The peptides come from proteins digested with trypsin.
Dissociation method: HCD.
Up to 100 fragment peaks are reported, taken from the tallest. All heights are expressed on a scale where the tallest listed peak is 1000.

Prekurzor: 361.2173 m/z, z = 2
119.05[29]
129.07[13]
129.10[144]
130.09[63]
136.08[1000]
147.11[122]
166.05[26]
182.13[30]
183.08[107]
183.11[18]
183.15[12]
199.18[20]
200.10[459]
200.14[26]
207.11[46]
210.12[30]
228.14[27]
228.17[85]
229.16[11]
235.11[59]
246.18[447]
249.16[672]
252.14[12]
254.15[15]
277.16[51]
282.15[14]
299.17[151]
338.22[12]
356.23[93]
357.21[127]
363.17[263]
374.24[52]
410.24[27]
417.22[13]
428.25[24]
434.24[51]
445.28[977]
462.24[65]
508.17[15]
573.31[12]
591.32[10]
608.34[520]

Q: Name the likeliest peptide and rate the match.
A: {"LYAQVK": 0.99}

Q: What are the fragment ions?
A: 129.10 (y1-H2O) | 130.09 (y1-NH3) | 136.08 (immonium Y) | 147.11 (y1) | 200.10 (int(AQ)) | 200.14 (int(QV-CO)) | 207.11 (int(YA-CO)) | 228.14 (int(QV)) | 228.17 (y2-H2O) | 229.16 (y2-NH3) | 235.11 (int(YA)) | 246.18 (y2) | 249.16 (a2) | 277.16 (b2) | 299.17 (int(AQV)) | 356.23 (y3-H2O) | 357.21 (y3-NH3) | 363.17 (int(YAQ)) | 374.24 (y3) | 428.25 (y4-NH3) | 445.28 (y4) | 462.24 (int(YAQV)) | 591.32 (y5-NH3) | 608.34 (y5)

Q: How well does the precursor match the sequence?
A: Expected m/z 361.2158; deviation +4.2 ppm.